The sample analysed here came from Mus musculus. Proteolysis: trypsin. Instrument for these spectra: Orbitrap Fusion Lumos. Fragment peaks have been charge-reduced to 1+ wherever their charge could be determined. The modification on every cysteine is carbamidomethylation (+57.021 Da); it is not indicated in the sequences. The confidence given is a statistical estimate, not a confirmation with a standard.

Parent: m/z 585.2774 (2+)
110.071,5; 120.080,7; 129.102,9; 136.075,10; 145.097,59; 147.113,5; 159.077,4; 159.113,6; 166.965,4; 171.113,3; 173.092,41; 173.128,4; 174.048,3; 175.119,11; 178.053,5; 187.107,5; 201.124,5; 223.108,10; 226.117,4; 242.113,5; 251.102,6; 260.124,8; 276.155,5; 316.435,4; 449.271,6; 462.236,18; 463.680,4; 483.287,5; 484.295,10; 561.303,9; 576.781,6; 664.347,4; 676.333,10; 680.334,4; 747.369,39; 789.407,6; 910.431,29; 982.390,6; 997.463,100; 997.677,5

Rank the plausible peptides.
TASYADVWEK (confidence 99%)

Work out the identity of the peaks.
y1-18 = 129.102, imm. Y = 136.075, a2 = 145.097, y1 = 147.113, int(AS) = 159.077, b2 = 173.092, int(SY-28) = 223.108, b3-18 = 242.113, int(SY) = 251.102, b3 = 260.124, y2 = 276.155, y3 = 462.236, y4 = 561.303, y5 = 676.333, y6 = 747.369, y7 = 910.431, y8 = 997.463

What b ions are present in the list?
b2 and b3.

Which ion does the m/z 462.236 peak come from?
m/z 462.236 represents y3, namely the last 3 residues (WEK), charge 1+.